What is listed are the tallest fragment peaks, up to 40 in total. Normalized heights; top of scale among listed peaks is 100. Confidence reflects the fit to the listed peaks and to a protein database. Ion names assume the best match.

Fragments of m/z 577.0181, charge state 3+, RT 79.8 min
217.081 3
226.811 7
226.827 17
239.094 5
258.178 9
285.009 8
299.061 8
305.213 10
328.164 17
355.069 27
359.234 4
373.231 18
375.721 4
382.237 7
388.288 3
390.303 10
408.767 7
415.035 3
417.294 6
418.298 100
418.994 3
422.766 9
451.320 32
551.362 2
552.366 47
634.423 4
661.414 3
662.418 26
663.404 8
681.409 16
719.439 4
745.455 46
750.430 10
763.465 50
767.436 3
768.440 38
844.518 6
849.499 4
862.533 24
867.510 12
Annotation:
451.320: y_1 +K[TMTpro]
552.366: y_2 +T
681.409: y_3 +E
768.440: y_4 +S
867.510: y_5 +V
418.298: b_1 +[TMTpro]-I
662.418: b_3 +PF
763.465: b_4 +T
862.533: b_5 +V
663.404: y_3-H2O
750.430: y_4-H2O
375.721: y_4-H2O^2
849.499: y_5-H2O
745.455: b_4-H2O
844.518: b_5-H2O
390.303: a_1
634.423: a_3
217.081: SE internal
305.213: cleaved tag
ID: [TMTpro]-IPFTVVSETK[TMTpro]
ID confidence: secure, 99%
Precursor mass error: +0.3 ppm; Share of listed intensity explained: 73%

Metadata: Biological source: Bdellovibrio bacteriovorus HD100. For digestion, trypsin was used. Instrument used: Orbitrap Fusion Lumos.